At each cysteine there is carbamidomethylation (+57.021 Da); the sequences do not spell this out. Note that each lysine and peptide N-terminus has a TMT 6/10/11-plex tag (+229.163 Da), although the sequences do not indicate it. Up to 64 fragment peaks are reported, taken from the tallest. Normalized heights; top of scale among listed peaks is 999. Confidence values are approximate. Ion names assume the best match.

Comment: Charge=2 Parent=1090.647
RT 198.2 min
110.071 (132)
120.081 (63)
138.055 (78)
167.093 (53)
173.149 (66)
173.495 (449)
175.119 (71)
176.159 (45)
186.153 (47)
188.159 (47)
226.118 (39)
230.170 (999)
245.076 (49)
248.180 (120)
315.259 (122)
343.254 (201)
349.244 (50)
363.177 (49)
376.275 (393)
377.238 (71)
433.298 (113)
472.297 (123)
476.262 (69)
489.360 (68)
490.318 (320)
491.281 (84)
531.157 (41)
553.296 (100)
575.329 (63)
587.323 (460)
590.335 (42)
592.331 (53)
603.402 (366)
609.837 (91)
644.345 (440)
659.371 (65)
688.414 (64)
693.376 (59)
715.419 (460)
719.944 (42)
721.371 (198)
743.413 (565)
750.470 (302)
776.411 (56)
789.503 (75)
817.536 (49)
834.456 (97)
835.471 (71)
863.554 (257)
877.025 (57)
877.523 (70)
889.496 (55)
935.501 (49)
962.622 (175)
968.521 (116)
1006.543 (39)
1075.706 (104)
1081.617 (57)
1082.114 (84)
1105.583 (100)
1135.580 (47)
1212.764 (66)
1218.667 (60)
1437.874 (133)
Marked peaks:
ion	m/z
y1 +K	376.275
y2 +G	433.298
y3 +G	490.318
y4 +L	603.402
y5 +F	750.470
y6 +L	863.554
y7 +V	962.622
y8 +L	1075.706
y9 +H	1212.764
y11 +PQ	1437.874
b1 +I	343.254
b2 +E	472.297
b3 +D	587.323
b4 +G	644.345
b5 +V	743.413
b7 +PQ	968.521
b8 +H	1105.583
b8++	553.296
b9 +L	1218.667
b9++	609.837
b10++ +V	659.371
a1	315.259
a5	715.419
internal-PQ	226.118
internal-ED	245.076
internal-PQH	363.177
internal-PQHL	476.262
internal-PQHLV	575.329
internal-PQHLVL	688.414
immonium H	110.071
immonium F	120.081
intact tag	230.170
Possible identities: {"IEDGVPQHLVLFLGGK": 0.99}
PTMs: only the fixed ones | Calculated monoisotopic mass: 2179.2771 Da | Bond coverage: 14 of 15 | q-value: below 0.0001 | Neutral mass: 2179.279 Da | Order taken from the database: P6-Q7
Probable co-eluting peptide: FNTEITAENLTINLK (2+, m/z 1090.12): y2 489.360, b2 491.281, b3 592.331, b4 721.371, y5 817.536, b5 834.456, b6 935.501, b7 1006.543, b8 1135.580

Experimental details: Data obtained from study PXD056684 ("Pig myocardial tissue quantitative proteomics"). Organism(s): Sus scrofa domesticus. Peptides were generated by digestion with trypsin. Data were collected with HCD fragmentation on Orbitrap Fusion.